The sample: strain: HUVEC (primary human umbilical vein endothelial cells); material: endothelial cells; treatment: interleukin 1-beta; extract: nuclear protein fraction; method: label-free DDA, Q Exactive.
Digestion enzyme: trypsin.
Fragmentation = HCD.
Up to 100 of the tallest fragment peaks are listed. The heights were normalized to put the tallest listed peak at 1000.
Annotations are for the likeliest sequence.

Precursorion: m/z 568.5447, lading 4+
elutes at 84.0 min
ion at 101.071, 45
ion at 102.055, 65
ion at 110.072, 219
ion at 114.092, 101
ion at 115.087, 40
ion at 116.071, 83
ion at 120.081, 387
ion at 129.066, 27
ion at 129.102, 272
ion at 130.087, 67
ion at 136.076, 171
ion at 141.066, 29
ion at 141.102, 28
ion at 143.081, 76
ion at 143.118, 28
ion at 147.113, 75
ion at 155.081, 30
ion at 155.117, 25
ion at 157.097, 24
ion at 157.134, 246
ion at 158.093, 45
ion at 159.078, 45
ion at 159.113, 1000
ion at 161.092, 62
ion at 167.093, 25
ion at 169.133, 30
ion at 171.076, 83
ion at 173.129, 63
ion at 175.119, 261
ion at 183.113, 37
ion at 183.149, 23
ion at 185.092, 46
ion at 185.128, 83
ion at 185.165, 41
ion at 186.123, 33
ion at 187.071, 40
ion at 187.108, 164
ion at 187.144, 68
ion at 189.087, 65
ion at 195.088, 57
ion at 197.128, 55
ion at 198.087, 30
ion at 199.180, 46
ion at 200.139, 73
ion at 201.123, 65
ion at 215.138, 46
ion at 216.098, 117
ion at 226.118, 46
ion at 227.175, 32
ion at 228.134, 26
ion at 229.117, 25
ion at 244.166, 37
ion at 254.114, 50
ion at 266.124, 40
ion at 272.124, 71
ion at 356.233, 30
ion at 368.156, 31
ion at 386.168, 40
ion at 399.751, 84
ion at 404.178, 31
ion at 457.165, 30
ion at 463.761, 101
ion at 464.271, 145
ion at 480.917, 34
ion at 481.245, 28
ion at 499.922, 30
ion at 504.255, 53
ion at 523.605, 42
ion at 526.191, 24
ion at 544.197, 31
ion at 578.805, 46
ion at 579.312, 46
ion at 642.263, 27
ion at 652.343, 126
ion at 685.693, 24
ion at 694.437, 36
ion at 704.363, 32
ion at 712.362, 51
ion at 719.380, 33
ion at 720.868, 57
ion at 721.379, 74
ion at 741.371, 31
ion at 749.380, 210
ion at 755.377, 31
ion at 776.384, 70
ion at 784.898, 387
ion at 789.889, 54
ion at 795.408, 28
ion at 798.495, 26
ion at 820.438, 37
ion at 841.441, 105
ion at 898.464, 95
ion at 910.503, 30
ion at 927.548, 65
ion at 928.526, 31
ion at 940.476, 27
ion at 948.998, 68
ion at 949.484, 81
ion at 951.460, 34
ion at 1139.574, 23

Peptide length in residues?
Residues: 21.

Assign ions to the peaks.
internal-AG-28 (101.071); Imm-E (102.055); Imm-H (110.072); Imm-F (120.081); internal-AG (129.066); internal-SP-28 (157.097); internal-IA-28 (157.134); y1-17 (158.093); a2 (159.113); internal-ST-28 (161.092); internal-GH-28 (167.093); internal-ST-18 (171.076); y1 (175.119); internal-SP (185.092); internal-IA (185.128); b2 (187.108); internal-ST (189.087); internal-GH (195.088); internal-TN-18 (198.087); internal-NI-28 (200.139); internal-TN (216.098); internal-NI (228.134); internal-AGH (266.124); y6(2+) (356.233); y7(2+) (399.751); internal-STTN (404.178); y8(2+) (464.271); y12(3+) (480.917); y13(3+) (499.922); y14(3+) (523.605); y10(2+) (578.805); y10(2+)+i (579.312); y11(2+) (652.343); y6-17 (694.437); y12-17(2+) (712.362); y12(2+) (720.868); y13(2+) (749.380); y14-17(2+) (776.384); y14(2+) (784.898); y7 (798.495); y15(2+) (841.441); y16(2+) (898.464); y8-17 (910.503); y8 (927.548); y17-17(2+) (940.476); y17(2+) (948.998); b10-17 (951.460); y10-17 (1139.574)

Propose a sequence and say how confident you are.
SVSTTNIAGHFNDESPLGLRR
Match confidence: near certain
Next best: none close

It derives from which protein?
Rho guanine nucleotide exchange factor 2 (ARHGEF2, Q92974), residues 149 to 169.